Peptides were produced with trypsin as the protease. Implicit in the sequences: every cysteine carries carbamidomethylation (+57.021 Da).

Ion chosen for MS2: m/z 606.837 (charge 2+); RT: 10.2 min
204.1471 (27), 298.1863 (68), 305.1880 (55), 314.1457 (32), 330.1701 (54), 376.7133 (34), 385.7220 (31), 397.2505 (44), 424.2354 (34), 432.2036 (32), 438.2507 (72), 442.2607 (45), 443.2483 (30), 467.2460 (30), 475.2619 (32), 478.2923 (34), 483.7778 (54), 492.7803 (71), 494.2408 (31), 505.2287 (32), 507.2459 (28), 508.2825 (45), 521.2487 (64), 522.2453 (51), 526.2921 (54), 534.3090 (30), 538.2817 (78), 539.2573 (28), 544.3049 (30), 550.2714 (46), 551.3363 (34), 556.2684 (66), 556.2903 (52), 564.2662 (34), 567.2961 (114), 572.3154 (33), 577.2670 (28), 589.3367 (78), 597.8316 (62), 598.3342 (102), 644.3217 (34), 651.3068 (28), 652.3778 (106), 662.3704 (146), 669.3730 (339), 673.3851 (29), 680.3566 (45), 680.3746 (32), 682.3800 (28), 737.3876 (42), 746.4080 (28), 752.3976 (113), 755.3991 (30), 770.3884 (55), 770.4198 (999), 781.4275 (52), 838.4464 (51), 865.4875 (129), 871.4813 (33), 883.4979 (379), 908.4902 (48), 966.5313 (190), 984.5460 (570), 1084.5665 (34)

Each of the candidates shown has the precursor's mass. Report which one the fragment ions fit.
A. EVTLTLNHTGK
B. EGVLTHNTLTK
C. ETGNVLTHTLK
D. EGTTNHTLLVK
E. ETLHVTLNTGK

Option A: EVTLTLNHTGK. The b and y ions that match come to 12 for A, 0 for B, 0 for C, 0 for D and 2 for E.

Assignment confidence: confident
Peak annotations:
305.1880,y3
556.2903,y5
669.3730,y6
770.4198,y7
883.4979,y8
442.2607,y8++
984.5460,y9
492.7803,y9++
330.1701,b3
443.2483,b4
544.3049,b5
908.4902,b8
424.2354,y4-H2O
538.2817,y5-H2O
539.2573,y5-NH3
752.3976,y7-H2O
376.7133,y7-H2O++
865.4875,y8-H2O
966.5313,y9-H2O
483.7778,y9-H2O++
526.2921,b5-H2O
597.8316,prec-H2O++
598.3342,prec-NH3++